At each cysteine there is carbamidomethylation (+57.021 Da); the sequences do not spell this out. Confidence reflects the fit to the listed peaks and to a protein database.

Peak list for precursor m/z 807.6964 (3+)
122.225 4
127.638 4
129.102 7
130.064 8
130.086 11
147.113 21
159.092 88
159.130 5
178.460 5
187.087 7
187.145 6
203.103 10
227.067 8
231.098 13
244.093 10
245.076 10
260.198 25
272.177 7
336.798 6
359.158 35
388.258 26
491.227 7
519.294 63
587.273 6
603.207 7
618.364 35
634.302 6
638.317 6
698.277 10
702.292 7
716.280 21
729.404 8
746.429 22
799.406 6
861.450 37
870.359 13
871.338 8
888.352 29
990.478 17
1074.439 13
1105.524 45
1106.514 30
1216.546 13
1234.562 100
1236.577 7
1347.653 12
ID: TEQLDDGEWIEDEDQVMQLK 0.99
Modified residues: none
Calculated monoisotopic mass: 2420.0690 Da
Precursor error: -0.7 ppm
Cleavages seen: 16 of 19
Protein's organism: Trichoplusia ni
Neutral mass: 2420.067 Da
Order taken from the database: T1-E2, L4-D5, G7-E8
Ions assigned: {"y10": 1234.562, "imm W": 159.092, "y4": 519.294, "y9": 1105.524, "y7": 861.450, "b3": 359.158, "y5": 618.364, "b8": 888.352, "y3": 388.258, "y2": 260.198, "y6": 746.429, "y1": 147.113, "y8": 990.478, "b8-H2O": 870.359, "b2": 231.098, "y10-H2O": 1216.546, "b9": 1074.439, "y11": 1347.653, "y1-NH3": 130.086, "a2": 203.103, "ED internal": 245.076, "DQ internal": 244.093, "y6-NH3": 729.404, "b8-NH3": 871.338, "ED-H2O internal": 227.067, "y1-H2O": 129.102, "b6": 702.292, "b5": 587.273}

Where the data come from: Species listed for the study: Spodoptera frugiperda and Trichoplusia ni. Digested with trypsin. The software merged each recognised isotope cluster into one peak at charge 1.